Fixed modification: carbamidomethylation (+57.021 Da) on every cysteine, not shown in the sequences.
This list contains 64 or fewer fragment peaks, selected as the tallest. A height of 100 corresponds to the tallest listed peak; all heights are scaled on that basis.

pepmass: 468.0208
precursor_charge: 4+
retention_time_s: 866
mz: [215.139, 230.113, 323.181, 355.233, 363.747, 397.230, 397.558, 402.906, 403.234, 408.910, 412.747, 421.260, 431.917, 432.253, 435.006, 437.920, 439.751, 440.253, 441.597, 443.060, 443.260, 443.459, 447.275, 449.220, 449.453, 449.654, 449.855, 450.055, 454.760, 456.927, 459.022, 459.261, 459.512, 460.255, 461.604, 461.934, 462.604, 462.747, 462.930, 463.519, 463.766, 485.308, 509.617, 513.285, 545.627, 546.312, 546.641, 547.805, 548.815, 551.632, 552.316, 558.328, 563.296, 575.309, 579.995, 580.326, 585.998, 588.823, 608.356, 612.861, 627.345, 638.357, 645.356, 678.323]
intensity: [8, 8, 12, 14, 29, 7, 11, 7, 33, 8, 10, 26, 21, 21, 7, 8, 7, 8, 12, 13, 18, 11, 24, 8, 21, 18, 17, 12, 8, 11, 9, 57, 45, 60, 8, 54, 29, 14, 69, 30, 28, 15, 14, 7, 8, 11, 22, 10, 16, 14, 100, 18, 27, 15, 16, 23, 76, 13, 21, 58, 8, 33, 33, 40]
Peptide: ITKGNVRVNNKSVKTPN (prob. 0.99)
Modified residues: none
Chemical formula: C79H141N27O25
Monoisotopic mass: 1868.0592 Da
Mass error: -2.7 ppm
Matched intensity: 35%
Bonds covered: 8 of 16
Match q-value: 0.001
Species: Chlamydomonas reinhardtii
Observed mass: 1868.054 Da
Peptide ends: one end was not made by the enzyme
Order taken from the database: G4-N10, K14-T15, P16-N17
Annotation: y15³⁺ 552.316 | y16³⁺ 585.998 | b11²⁺ 612.861 | y4 459.261 | y6 645.356 | precursor-H2O⁴⁺ 463.519 | precursor-NH3⁴⁺ 463.766 | y5 558.328 | b10²⁺ 548.815 | y14³⁺ 509.617 | y6²⁺ 323.181 | b12³⁺ 437.920 | y6-H2O 627.345 | b2 215.139 | b11³⁺ 408.910 | y2 230.113 | y16⁴⁺ 439.751

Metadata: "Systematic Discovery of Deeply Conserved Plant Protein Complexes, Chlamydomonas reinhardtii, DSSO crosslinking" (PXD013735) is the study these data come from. Organism: Chlamydomonas reinhardtii. Recorded for this sample: run type: fraction series; strain: UTEX 90; material: whole-cell native extract; treatment: DSSO crosslinking (0.5 mM, 1 hour); extract: size exclusion chromatography fraction of native extract; fraction: SEC fraction 10. Proteolysis was carried out with chymotrypsin. Instrument: Orbitrap Fusion Lumos, CID.